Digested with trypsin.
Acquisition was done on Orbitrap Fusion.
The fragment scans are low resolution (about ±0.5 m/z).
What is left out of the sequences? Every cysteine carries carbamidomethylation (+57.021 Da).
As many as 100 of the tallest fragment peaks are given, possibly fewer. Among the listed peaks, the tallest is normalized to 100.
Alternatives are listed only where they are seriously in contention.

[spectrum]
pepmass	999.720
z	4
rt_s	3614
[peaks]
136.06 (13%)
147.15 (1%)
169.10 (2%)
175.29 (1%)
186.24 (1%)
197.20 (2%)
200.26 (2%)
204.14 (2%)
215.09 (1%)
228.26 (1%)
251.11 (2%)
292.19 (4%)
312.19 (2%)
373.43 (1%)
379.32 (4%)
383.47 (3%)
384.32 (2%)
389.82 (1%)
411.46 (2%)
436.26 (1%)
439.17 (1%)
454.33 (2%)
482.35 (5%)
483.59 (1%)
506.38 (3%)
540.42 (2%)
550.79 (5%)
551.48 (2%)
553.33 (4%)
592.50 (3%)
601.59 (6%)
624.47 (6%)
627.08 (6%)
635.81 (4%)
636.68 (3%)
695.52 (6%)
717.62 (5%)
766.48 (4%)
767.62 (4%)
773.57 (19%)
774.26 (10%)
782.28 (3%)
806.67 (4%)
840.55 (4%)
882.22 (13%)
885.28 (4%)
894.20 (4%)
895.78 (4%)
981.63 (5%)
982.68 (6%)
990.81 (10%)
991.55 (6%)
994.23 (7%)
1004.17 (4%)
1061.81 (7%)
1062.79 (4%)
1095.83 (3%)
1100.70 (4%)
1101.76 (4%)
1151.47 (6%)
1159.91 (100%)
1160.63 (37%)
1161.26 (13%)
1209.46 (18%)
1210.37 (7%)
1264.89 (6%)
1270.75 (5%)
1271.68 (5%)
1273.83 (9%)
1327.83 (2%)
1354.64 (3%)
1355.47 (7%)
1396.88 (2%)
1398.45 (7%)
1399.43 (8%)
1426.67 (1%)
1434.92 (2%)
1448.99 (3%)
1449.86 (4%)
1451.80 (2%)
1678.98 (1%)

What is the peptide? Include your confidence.
APVDVAAAAGNYTSYQVPVDVEASGHYQQKEEDASNSK (confidence 0.99)

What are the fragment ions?
y21++ at 1159.91; y21+++ at 773.57; y22++ at 1209.46; Y immonium at 136.06; y19++ at 1061.81; y25++ at 1398.45; b7+ at 624.47; b8+ at 695.52; b5+ at 482.35; b9+ at 766.48; b6+ at 553.33; y18++ at 1004.17; y5+ at 506.38; y26++ at 1448.99; y24++ at 1354.64; b2+ at 169.10; y1+ at 147.15; y12+ at 1426.67